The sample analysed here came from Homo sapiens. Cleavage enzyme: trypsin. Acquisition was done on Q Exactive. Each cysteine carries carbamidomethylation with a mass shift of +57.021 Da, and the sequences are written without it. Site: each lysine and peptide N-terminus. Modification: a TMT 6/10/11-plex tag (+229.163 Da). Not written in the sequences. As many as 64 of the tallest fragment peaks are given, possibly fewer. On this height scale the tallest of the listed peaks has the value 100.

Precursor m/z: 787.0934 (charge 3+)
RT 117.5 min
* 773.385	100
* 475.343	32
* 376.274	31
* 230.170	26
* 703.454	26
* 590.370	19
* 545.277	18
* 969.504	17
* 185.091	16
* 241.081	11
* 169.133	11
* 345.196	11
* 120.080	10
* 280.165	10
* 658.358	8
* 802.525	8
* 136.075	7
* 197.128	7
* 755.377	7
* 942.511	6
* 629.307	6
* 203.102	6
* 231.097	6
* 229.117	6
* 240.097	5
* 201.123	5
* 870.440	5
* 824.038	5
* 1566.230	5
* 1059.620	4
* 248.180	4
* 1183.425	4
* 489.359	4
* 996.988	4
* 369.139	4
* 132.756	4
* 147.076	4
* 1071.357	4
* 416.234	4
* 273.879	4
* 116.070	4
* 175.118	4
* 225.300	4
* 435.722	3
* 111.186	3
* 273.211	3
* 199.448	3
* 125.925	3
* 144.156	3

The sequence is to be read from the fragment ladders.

Neutral precursor mass: 2358.258 Da, from m/z 787.0934 at charge 3+.

For the y series, read from the C-terminus and start from water plus a proton (19.018):
y1 376.274: +357.256 = K(+229.16)
y2 475.343: +99.069 = V
y3 590.370: +115.027 = D
y4 703.454: +113.084 = L/I
y5 802.525: +99.071 = V
y7 1059.620: +257.095 = a gap, perhaps C(+57.02) + P, or E + Q
From: last y ion; to: whole peptide (MH+); difference: 1299.65 = unidentified residues

b series, read from the N-terminus, beginning at a proton (1.007):
b1 345.196: +344.189 = maybe D, after taking off the terminal +229.16
b2 416.234: +71.038 = A
b3 545.277: +129.043 = E
b4 658.358: +113.081 = L/I
b5 773.385: +115.027 = D
b6 870.440: +97.055 = P
b7 969.504: +99.064 = V

Between the cleavages of b 969.504 and y 1059.620, by the precursor mass: 331.15 = unidentified residues

That gives <344.189>AELDPV<331.15><257.095>VLDVK; these steps do not settle the rest. Read L as L or I.

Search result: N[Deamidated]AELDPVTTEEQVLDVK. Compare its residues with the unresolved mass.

Gap 344.189 -> [TMT6plex]-N[Deamidated] (344.190)
Gap 331.15 -> TTE (331.138)
Gap 257.095 -> EQ (257.101)
Whole peptide: calculated 2358.257 Da, measured 2358.258.

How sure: 0.99
Annotated peaks: {"169.133": "internal PV-CO", "185.091": "internal TT-H2O", "197.128": "internal PV", "201.123": "internal VT", "203.102": "internal TT", "229.117": "internal LD", "230.170": "tag ion", "231.097": "internal TE", "345.196": "b1", "376.274": "y1", "416.234": "b2", "475.343": "y2", "545.277": "b3", "590.370": "y3", "658.358": "b4", "703.454": "y4", "755.377": "b5-H2O", "773.385": "b5", "802.525": "y5", "870.440": "b6", "969.504": "b7", "1059.620": "y7"}